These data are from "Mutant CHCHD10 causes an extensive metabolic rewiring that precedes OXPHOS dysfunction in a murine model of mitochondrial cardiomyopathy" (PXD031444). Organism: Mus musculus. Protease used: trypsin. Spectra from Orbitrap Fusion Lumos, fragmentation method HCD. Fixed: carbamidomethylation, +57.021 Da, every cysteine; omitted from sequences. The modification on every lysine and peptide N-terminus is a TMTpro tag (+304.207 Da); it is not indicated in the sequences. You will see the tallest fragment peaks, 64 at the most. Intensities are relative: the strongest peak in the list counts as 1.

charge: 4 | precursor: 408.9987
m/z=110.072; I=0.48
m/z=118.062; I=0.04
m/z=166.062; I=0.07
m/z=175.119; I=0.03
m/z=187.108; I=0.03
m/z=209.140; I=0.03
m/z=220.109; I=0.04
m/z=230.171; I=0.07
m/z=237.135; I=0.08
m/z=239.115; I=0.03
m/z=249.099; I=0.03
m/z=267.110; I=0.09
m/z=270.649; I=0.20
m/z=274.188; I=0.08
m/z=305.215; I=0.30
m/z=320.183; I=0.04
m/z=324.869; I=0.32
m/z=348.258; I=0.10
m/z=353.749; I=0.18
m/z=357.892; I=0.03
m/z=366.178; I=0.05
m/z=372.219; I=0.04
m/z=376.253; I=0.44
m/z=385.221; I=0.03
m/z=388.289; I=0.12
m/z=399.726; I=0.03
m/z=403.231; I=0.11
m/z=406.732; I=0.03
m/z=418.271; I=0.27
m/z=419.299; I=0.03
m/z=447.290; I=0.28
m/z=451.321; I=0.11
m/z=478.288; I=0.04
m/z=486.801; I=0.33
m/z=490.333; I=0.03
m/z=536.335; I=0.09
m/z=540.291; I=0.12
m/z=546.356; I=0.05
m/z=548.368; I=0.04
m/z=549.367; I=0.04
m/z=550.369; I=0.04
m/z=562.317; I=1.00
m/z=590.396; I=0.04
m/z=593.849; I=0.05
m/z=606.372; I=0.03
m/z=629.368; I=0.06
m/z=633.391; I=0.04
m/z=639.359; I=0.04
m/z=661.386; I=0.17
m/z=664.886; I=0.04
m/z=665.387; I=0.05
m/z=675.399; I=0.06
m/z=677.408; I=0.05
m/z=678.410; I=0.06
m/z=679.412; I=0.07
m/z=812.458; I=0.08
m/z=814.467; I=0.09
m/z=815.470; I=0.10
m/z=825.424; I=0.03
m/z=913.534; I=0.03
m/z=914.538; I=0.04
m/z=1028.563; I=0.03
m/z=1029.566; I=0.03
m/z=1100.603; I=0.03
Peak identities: immonium H = 110.072, int. VH-CO = 209.140, int. VH = 237.135, int. HE-CO = 239.115, int. HE-H2O = 249.099, int. HE = 267.110, tag ion = 305.215, y(5)^3 = 324.869, a(1) = 348.258, y(3)^2 = 353.749, y(6)^3 = 357.892, int. VHE = 366.178, b(1) = 376.253, int. EVR = 385.221, b(5)^2 = 399.726, y(4)^2 = 418.271, a(2) = 419.299, b(2) = 447.290, y(1) = 451.321, y(5)-NH3^2 = 478.288, y(5)^2 = 486.801, y(6)^2 = 536.335, b(3) = 562.317, y(2)-NH3 = 590.396, y(7)^2 = 593.849, y(8)^2 = 629.368, a(4) = 633.391, b(4) = 661.386
Top candidate: AADVHEVRK
Chance of being right: 99%
Competing matches: none in contention
PTMs: only the fixed ones
Precursor mass error: +3.2 ppm
Matched intensity: 69%
Cleavages seen: 7 of 8
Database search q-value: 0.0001
Protein match: Pyruvate kinase PKM (Pkm, P52480)
Species: Mus musculus
Measured neutral mass: 1631.966 Da